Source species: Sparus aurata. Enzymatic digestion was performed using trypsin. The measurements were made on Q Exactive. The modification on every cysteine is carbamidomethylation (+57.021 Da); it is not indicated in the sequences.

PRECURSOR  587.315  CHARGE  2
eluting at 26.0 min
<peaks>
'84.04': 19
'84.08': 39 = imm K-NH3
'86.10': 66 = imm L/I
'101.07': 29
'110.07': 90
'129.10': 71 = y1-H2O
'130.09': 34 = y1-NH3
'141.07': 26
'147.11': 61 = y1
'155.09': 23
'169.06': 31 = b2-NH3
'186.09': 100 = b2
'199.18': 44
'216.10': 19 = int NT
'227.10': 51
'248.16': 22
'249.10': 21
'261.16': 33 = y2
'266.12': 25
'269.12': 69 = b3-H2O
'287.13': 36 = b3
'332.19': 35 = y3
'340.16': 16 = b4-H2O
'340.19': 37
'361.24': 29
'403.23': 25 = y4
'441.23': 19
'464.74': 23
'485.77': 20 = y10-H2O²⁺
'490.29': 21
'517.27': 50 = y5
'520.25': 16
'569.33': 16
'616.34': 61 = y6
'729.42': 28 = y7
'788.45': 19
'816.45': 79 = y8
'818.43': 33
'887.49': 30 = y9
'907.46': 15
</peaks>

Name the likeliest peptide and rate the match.
ANTASLVNAANK (0.99)

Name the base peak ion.
mz=186.09; ion=b2; description=the first 2 residues (AN), charge 1+

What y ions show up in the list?
y1, y2, y3, y4, y5, y6, y7, y8 and y9.

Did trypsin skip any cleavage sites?
It has none.

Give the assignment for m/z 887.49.
The ion y9 gives the peak at m/z 887.49; it corresponds to the last 9 residues (ASLVNAANK), charge 1+.